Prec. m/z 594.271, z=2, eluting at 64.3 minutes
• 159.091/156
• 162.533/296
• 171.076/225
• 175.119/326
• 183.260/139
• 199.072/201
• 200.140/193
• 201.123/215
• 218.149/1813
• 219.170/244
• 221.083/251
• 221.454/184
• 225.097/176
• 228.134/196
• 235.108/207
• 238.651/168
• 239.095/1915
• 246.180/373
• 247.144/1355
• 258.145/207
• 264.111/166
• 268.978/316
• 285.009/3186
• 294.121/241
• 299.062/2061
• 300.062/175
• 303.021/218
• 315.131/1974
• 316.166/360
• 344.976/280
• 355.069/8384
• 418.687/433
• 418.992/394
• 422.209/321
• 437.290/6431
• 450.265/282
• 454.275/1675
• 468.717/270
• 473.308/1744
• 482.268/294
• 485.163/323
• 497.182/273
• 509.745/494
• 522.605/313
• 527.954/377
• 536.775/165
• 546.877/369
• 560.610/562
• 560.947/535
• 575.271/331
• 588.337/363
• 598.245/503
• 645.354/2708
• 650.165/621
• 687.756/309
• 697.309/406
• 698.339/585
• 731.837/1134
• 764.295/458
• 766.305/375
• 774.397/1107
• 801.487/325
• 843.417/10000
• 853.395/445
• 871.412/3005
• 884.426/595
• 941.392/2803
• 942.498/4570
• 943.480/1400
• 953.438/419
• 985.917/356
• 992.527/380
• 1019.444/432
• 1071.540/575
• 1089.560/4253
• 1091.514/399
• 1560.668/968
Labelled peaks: 246.180 -> y2 | 473.308 -> y5 | 588.337 -> y6 | 645.354 -> y7 | 774.397 -> y8 | 941.392 -> y9 | 247.144 -> b2 | 843.417 -> y9-98 | 422.209 -> y9-98^2 | 316.166 -> b3-98 | 228.134 -> internal-GGI
Proposed peptide: FVS[Phospho]EGDGGIVK (50%) or FVS[Phospho]EGDGGLVK (50%)
Mass alone cannot separate the I and L versions.
Precursor neutral mass: 1186.527 Da

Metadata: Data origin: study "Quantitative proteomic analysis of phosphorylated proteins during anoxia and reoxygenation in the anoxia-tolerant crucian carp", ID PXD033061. The biological source of the sample is Carassius carassius. Experimental condition: material: brain; extract: phosphopeptides (TiO2 enrichment). Protease for the digest: trypsin. Instrument used: Q Exactive.